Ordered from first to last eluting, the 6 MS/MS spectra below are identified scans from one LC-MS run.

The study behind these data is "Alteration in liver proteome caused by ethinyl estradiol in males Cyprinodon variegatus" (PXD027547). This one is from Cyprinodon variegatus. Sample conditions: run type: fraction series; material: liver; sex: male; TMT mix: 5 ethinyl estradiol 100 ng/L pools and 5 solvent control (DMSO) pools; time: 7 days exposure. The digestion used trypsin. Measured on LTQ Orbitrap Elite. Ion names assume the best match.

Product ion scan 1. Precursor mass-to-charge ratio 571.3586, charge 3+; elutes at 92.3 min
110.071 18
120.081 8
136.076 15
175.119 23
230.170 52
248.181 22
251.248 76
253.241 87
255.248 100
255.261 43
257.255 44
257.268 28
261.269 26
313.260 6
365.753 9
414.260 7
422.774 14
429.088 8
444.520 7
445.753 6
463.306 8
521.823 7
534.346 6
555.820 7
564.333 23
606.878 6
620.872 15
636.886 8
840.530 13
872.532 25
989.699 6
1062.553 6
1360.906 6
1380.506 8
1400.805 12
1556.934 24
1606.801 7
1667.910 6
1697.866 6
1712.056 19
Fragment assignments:
- 175.119: y1
- 230.170: intact tag
- 555.820: b7-NH3++
- 564.333: b7++
- 620.872: b8++
- 840.530: y8
- 872.532: b4
- 1712.056: p
Sequence: [TMT6plex]-K[TMT6plex]GNNPTGLLALR
Conf.: highly likely, 90%
Explained intensity: 22%
Bonds covered: 4 of 11

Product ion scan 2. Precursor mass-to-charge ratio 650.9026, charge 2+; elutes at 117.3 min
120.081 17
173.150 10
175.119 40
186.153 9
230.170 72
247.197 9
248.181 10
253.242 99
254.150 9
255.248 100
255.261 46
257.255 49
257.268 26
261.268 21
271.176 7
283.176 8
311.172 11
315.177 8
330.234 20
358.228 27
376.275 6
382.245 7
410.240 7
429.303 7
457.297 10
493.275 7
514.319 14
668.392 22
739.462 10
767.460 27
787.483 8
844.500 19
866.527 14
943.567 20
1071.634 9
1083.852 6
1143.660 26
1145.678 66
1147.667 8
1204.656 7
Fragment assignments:
- 120.081: immonium F
- 175.119: y1
- 230.170: intact tag
- 254.150: int VGP
- 271.176: y2-NH3
- 311.172: int VGPG
- 330.234: a1
- 358.228: b1
- 429.303: a2
- 457.297: b2
- 514.319: b3
- 668.392: b5
- 739.462: a6
- 767.460: b6
- 787.483: y7
- 844.500: y8
- 866.527: b7
- 943.567: y9
Sequence: [TMT6plex]-QVGPGVVFLR
Conf.: almost certain, 99%
Explained intensity: 40%
Bonds covered: 7 of 9

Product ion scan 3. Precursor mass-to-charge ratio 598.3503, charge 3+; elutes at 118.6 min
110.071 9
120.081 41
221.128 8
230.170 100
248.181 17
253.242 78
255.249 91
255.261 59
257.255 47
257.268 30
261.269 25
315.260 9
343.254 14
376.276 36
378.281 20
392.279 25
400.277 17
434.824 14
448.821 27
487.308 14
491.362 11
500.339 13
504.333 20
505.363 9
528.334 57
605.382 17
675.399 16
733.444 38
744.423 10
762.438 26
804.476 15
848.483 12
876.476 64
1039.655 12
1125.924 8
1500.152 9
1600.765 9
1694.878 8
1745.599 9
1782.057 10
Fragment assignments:
- 120.081: immonium F
- 230.170: intact tag
- 315.260: a1
- 343.254: b1
- 376.276: y1
- 400.277: b2
- 487.308: y2-NH3
- 500.339: a3
- 504.333: y2
- 528.334: b3
- 605.382: y3
- 675.399: b4
- 733.444: y5
- 744.423: b5-H2O
- 762.438: b5
- 804.476: y6
- 848.483: a6
- 876.476: b6
Sequence: [TMT6plex]-LGQFSNLAGATQK[TMT6plex]
Conf.: almost certain, 99%
Explained intensity: 49%
Bonds covered: 11 of 12

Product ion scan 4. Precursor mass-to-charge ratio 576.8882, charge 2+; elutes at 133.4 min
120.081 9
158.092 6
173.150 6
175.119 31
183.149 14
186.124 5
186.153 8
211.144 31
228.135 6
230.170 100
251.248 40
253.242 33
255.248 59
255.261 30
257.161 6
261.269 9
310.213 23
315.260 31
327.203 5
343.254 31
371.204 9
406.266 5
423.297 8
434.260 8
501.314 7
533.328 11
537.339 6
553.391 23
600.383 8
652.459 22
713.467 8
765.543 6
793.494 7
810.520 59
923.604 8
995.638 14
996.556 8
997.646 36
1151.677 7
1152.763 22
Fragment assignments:
- 158.092: y1-NH3
- 175.119: y1
- 230.170: intact tag
- 257.161: y2-NH3
- 310.213: int PLV
- 315.260: a1
- 327.203: int VLN
- 343.254: b1
- 371.204: y3-NH3
- 423.297: int PLVL
- 501.314: y4
- 537.339: int PLVLN
- 553.391: b3
- 600.383: y5
- 652.459: b4
- 713.467: y6
- 765.543: b5
- 793.494: y7-NH3
- 810.520: y7
- 1152.763: p
Sequence: [TMT6plex]-LPLVLNVR
Conf.: almost certain, 99%
Explained intensity: 55%
Bonds covered: 6 of 7

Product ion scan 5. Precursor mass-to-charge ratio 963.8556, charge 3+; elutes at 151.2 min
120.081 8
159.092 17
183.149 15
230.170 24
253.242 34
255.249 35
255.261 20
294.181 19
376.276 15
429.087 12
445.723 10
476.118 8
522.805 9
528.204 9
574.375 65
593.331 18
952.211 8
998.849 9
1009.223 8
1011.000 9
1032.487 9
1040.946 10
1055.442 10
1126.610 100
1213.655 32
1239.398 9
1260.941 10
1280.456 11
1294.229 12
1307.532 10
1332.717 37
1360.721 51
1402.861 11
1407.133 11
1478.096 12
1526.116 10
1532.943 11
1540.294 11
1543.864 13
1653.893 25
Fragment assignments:
- 120.081: immonium F
- 159.092: immonium W
- 230.170: intact tag
- 376.276: y1
- 574.375: y3
- 1126.610: b8
- 1213.655: b9
- 1332.717: a10
- 1360.721: b10
- 1653.893: b13-H2O
Sequence: [TMT6plex]-GRPQPFVDSFPLTVWAC[Carbamidomethyl]QPTK[TMT6plex]
Conf.: highly likely, 90%
Explained intensity: 49%
Bonds covered: 5 of 20

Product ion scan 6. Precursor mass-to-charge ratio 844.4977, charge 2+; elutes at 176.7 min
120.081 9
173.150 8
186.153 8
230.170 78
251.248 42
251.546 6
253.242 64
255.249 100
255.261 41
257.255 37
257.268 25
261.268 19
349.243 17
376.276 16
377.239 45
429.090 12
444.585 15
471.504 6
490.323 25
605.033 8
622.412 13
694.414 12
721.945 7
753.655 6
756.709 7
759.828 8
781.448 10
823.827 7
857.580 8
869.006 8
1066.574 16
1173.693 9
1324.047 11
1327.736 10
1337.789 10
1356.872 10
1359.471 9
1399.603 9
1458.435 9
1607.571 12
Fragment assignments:
- 120.081: immonium F
- 230.170: intact tag
- 349.243: a1
- 376.276: y1
- 377.239: b1
- 490.323: b2
- 622.412: y3
- 694.414: b4
- 781.448: b5
- 1066.574: b8
Sequence: [TMT6plex]-FIFGSVADFVK[TMT6plex]
Conf.: almost certain, 99%
Explained intensity: 31%
Bonds covered: 6 of 10